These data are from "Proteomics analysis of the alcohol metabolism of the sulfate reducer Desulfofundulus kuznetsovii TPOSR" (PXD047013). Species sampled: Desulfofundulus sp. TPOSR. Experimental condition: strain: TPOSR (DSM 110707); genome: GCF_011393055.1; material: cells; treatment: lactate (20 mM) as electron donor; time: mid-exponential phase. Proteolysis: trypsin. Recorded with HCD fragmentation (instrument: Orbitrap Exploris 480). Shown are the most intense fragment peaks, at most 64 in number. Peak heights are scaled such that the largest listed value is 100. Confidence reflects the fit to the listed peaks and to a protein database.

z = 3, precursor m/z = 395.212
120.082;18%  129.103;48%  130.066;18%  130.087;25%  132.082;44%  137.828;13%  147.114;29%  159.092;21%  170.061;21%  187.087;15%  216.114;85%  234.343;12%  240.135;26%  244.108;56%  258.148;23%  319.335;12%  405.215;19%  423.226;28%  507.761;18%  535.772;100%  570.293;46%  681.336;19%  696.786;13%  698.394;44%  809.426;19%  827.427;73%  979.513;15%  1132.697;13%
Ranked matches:
#1 IGWEKFFEK | 0.99
Chemical formula: C59H82N12O14
Calculated monoisotopic mass: 1182.6073 Da
Intensity explained: 75%
Neutral mass: 1182.614 Da
Assignments: F immonium at 120.082, y1-18 at 129.103, y2-17^2 at 130.066, y1-17 at 130.087, y1 at 147.114, W immonium at 159.092, internal GW-28 at 216.114, internal GW at 244.108, y2-18 at 258.148, y3-18 at 405.215, y3 at 423.226, y8^2 at 535.772, y4 at 570.293, y5 at 698.394, y6-18 at 809.426, y6 at 827.427